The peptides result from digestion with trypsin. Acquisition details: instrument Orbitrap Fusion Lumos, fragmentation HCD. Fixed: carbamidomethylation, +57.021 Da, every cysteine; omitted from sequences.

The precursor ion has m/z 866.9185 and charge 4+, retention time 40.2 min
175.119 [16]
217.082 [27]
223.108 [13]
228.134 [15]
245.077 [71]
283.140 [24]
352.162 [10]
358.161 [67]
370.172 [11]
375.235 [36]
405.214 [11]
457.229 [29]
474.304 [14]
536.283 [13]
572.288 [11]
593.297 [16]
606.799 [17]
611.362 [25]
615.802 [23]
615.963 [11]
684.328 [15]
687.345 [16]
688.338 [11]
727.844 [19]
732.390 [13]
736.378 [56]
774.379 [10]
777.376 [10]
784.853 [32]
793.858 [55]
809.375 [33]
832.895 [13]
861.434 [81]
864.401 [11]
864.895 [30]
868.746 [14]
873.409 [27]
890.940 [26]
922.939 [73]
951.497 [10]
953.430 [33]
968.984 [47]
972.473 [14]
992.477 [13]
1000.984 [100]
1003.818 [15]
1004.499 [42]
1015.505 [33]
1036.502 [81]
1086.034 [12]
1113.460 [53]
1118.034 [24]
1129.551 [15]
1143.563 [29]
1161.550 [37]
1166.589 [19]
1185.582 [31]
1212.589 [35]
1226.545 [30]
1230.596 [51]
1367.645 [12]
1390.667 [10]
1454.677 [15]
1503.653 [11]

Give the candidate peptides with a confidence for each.
DELVKFEPGQSYAGVVQYSHSQM[Oxidation]QEHVSLR [99%]

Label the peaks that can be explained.
175.119 → y1
217.082 → a2
228.134 → internal VQ
245.077 → b2
283.140 → internal PGQ
358.161 → b3
370.172 → internal PGQS
375.235 → y3
405.214 → internal KFE
457.229 → b4
474.304 → y4
572.288 → b10^2
606.799 → b11-H2O^2
611.362 → y5
615.802 → b11^2
684.328 → y11^2
727.844 → y12^2
732.390 → b6
777.376 → y13-CH4SO^2
809.375 → y13^2
861.434 → b7
864.401 → y14-H2O^2
864.895 → y14-NH3^2
868.746 → y23^3
873.409 → y14^2
890.940 → y15-CH4SO^2
922.939 → y15^2
951.497 → y8-CH4SO
968.984 → y17-CH4SO^2
972.473 → y16^2
992.477 → y17-NH3^2
1000.984 → y17^2
1004.499 → y18-CH4SO^2
1015.505 → b9
1036.502 → y18^2
1118.034 → b20^2
1143.563 → b10
1161.550 → b21^2
1166.589 → y10-CH4SO
1212.589 → b11-H2O
1230.596 → b11
1367.645 → y11
1454.677 → y12

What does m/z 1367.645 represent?
m/z 1367.645 corresponds to y11, i.e. the last 11 residues (HSQMQEHVSLR), charge 1+.

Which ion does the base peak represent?
m/z 1000.984 is y17^2: the last 17 residues (GVVQYSHSQMQEHVSLR), charge 2+.

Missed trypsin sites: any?
The chain stayed uncut after K5, which makes 1.